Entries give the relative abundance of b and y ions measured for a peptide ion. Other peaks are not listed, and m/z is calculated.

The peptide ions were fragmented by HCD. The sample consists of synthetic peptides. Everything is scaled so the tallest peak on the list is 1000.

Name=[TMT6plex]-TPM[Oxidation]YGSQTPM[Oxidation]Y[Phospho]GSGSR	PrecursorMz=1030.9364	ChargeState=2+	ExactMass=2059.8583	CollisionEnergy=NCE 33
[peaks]
331.218 (1000) [b1]
1111.529 (130) [b8]
175.119 (110) [y1]
865.831 (110) [y15++]
319.172 (80) [y3]
463.226 (70) [y5]
1010.481 (70) [b7]
1051.391 (60) [y9]
1730.655 (60) [y15]
575.306 (50) [b3]
706.256 (50) [y6]
738.369 (50) [b4]
262.151 (40) [y2]
406.204 (40) [y4]
882.423 (40) [b6]
1323.504 (40) [y12]
795.391 (20) [b5]
1266.482 (20) [y11]
1486.567 (20) [y13]

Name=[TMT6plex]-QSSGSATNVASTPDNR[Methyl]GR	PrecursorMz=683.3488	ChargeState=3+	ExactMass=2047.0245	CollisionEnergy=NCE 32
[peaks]
258.654 (1000) [y4++]
962.474 (340) [b8]
845.909 (280) [y17++]
358.229 (190) [b1]
747.383 (180) [b6]
1532.739 (160) [b14]
848.431 (150) [b7]
364.694 (140) [y6++]
676.346 (130) [b5]
937.464 (110) [b17++]
728.380 (100) [y6]
916.460 (90) [y8]
516.300 (80) [y4]
532.293 (80) [b3]
802.393 (80) [y16++]
1061.542 (80) [b9]
494.252 (70) [y9++]
987.497 (70) [y9]
1132.580 (60) [b10]
232.140 (50) [y2]
415.217 (50) [y7++]
589.314 (50) [b4]
758.877 (50) [y15++]
908.953 (50) [b16++]
445.261 (40) [b2]
458.733 (40) [y8++]
543.786 (40) [y10++]
600.808 (40) [y11++]
651.331 (40) [y12++]
175.119 (30) [y1]

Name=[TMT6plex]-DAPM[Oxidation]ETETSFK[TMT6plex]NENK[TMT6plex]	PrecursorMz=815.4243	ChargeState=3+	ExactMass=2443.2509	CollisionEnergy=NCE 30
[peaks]
345.197 (1000) [b1]
416.234 (1000) [b2]
619.361 (500) [y3]
713.409 (500) [y8++]
733.404 (500) [y4]
828.454 (500) [y10++]
1015.019 (500) [y13++]
376.276 (250) [y1]
490.319 (250) [y2]
545.835 (250) [y5++]
662.885 (250) [y7++]
777.930 (250) [y9++]
1050.538 (250) [y14++]

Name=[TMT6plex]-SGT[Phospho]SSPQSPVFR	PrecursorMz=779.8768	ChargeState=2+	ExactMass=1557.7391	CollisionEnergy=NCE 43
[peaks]
175.119 (1000) [y1]
518.309 (420) [y4]
317.202 (390) [b1]
830.452 (380) [y7]
1004.516 (230) [y9]
322.187 (190) [y2]
605.341 (180) [y5]
374.224 (170) [b2]
917.484 (170) [y8]
729.302 (60) [b5]
733.399 (40) [y6]
367.203 (30) [y6++]

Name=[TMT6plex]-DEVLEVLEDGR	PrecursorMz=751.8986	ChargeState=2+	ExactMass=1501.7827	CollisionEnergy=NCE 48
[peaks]
232.140 (1000) [y2]
474.240 (590) [b2]
573.308 (390) [b3]
815.435 (350) [b5]
345.197 (340) [b1]
686.392 (270) [b4]
175.119 (180) [y1]
347.167 (130) [y3]
688.362 (50) [y6]
914.503 (50) [b6]
476.210 (30) [y4]
589.294 (30) [y5]
930.489 (30) [y8]
817.405 (20) [y7]
1158.600 (20) [y10]
1029.557 (10) [y9]

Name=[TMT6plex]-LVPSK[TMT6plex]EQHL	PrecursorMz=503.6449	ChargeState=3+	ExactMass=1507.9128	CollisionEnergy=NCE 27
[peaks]
620.887 (1000) [b7++]
556.858 (370) [b6++]
269.161 (220) [y2]
492.336 (100) [b5++]
442.323 (70) [b2]
689.416 (70) [b8++]
534.306 (50) [y7++]
397.219 (40) [y3]
343.254 (20) [b1]
583.840 (10) [y8++]